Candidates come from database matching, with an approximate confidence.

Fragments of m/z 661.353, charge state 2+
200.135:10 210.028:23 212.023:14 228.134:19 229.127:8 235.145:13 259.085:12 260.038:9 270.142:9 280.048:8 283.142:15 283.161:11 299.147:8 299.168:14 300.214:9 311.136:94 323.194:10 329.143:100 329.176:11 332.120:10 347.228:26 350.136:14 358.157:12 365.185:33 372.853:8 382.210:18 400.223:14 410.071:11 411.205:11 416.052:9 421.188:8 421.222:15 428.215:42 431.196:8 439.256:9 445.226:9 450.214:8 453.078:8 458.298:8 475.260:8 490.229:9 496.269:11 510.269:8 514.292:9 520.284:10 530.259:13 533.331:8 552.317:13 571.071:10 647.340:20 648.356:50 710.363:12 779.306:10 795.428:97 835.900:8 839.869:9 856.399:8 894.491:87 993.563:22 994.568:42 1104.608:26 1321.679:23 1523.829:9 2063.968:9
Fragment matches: 329.143 is b3 | 795.428 is y7 | 311.136 is b3-H2O | 894.491 is y8 | 648.356 is y6 | 428.215 is b4 | 1104.608 is y10-NH3 | 347.228 is y3 | 993.563 is y9 | 228.134 is int(QV) | 350.136 is int(FDS) | 552.317 is y10-H2O²⁺ | 533.331 is y5
Proposed sequence: EAQVVFDSVISK
Probability correct: 99%
Close rivals: -
Modified residues: none
Elemental formula: C59H96N14O20
Intensity explained: 49%
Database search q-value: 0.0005
Source protein: Phosphatidylinositol 4,5-bisphosphate-binding protein SLM2 (SLM2, P53955)
Location: 385-396
Observed mass: 1320.691 Da

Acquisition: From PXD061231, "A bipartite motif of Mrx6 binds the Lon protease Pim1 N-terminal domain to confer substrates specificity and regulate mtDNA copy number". Species of origin: Saccharomyces cerevisiae. Sample details: material: mitochondria. The protein sample was treated with trypsin for digestion. Instrument used: impact II. Note that fragments of known charge are reported as if singly charged.